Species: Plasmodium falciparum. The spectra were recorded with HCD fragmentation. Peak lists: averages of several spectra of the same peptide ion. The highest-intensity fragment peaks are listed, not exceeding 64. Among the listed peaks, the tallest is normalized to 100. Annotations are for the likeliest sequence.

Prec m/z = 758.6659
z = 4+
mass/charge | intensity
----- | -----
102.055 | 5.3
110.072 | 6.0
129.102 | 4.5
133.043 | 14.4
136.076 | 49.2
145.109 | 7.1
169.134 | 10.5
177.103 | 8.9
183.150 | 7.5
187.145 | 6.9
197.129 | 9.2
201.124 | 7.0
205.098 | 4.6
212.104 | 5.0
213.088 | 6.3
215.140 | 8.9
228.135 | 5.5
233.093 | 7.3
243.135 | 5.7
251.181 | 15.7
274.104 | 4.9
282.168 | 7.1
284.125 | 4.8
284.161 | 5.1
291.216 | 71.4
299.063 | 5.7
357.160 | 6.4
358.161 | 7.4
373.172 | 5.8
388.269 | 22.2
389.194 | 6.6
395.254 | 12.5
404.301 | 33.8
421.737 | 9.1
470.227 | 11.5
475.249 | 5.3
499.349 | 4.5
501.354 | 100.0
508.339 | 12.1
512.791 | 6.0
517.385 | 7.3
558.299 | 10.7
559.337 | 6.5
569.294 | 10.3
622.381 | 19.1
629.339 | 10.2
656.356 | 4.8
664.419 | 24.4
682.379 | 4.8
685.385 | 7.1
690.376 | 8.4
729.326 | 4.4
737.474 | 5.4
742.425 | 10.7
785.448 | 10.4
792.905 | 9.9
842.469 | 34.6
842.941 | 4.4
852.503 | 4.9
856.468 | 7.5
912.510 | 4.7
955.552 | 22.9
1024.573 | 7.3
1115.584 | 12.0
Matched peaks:
mz,ion
501.354,y(3)
291.216,y(1)
136.076,immonium Y
842.469,b(6)
404.301,y(2)
664.419,y(4)
955.552,b(7)
622.381,b(4)
251.181,y(3)++
133.043,immonium C(cam)
395.254,b(2)
508.339,b(3)
1115.584,b(8)
470.227,internal-PVSGE
558.299,b(8)++
169.134,internal-PV-CO
785.448,b(5)
569.294,internal-PVSGEV
792.905,b(13)++
197.129,internal-PV
421.737,b(6)++
215.140,internal-LT
358.161,internal-LED
282.168,b(1)
145.109,whole tag
187.145,internal-LT-CO
357.160,internal-C[Carbamidomethyl]PV
110.072,immonium H
373.172,internal-VSGE
243.135,internal-LE
228.135,internal-IN
102.055,immonium E
284.161,internal-PVS
274.104,internal-SGE
656.356,b(10)++
Assignment: [iTRAQ4plex]-HIINYGIC[Carbamidomethyl]PVSGEVLTLEDLYPIK[iTRAQ4plex]
Probability correct: 99%
PTMs: an iTRAQ 4-plex tag on the N-terminus, carbamidomethylation on C8 and an iTRAQ 4-plex tag on K24
Chemical formula: C134[13C]6H223N31[15N]2O39S
Residues the ladder does not order: P9-V10, S11-E13, V14-L20